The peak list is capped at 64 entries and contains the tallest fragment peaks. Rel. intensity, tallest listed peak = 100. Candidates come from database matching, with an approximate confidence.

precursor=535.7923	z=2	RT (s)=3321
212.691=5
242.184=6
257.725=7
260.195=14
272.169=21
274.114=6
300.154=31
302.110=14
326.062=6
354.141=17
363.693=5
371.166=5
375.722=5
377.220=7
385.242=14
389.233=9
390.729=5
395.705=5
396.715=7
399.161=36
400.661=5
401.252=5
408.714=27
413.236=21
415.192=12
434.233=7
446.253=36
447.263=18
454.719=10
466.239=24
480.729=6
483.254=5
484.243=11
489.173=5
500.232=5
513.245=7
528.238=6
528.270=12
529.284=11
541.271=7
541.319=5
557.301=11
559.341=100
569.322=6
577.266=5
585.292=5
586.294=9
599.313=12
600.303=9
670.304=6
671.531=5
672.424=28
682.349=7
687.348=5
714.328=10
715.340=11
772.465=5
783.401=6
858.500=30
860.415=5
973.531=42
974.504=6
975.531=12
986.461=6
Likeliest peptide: PDWILGEIK, probability 99%
Formula: C51H79N11O14
Mass error: -10.0 ppm
Backbone bonds with an ion: 7 of 8
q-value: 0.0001
Assignments:
  242.184 y2-H2O
  260.195 y2
  300.154 internal-LGE
  371.166 a3
  389.233 y3
  399.161 b3
  413.236 internal-ILGE
  415.192 internal-DWI
  446.253 y4
  559.341 y5
  672.424 y6
  682.349 b6
  858.500 y7
  973.531 y8

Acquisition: Sample details: organism: Macaca fascicularis; material: sperm. The proteins underwent trypsin digestion. The instrument used was timsTOF Pro.